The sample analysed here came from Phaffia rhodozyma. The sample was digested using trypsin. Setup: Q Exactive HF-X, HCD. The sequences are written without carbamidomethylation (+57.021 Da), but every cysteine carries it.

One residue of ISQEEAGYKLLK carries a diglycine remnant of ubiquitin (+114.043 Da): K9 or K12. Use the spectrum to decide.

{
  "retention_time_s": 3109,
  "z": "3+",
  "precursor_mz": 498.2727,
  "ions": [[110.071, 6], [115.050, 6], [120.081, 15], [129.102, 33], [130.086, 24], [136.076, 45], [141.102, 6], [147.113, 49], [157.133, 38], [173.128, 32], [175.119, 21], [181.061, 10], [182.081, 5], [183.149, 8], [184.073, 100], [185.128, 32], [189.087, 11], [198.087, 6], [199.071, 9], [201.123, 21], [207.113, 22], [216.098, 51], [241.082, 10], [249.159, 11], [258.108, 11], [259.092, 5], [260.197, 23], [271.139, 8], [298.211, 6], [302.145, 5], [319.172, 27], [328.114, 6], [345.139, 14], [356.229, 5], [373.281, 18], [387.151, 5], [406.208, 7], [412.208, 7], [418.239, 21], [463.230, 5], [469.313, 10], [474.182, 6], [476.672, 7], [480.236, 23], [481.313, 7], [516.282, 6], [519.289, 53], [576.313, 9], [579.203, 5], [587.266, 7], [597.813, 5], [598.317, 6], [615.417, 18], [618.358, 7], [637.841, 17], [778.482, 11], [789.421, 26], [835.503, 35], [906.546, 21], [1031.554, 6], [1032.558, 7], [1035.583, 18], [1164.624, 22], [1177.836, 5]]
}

The observation of y1 at 147.113, y2 at 260.197 and y3 at 373.281 is consistent with K9 and inconsistent with K12. The answer is K9, corresponding to ISQEEAGYK(+114.04)LLK.

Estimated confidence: 0.99
Fragment assignments: {"519.29": "int(YK(+114.04)L)", "147.11": "y1", "136.08": "immonium Y", "835.50": "y6", "129.10": "y1-H2O", "173.13": "a2", "130.09": "y1-NH3", "260.20": "y2", "1164.62": "y9", "906.55": "y7", "201.12": "b2", "373.28": "y3", "1035.58": "y8", "615.42": "y4", "637.84": "y10-H2O 2+", "345.14": "int(SQE)", "258.11": "int(EAG)", "778.48": "y5", "469.31": "int(K(+114.04)LL)", "576.31": "int(GYK(+114.04)L)", "587.27": "b5", "474.18": "int(SQEE)", "463.23": "int(GYK(+114.04))", "387.15": "int(QEE)"}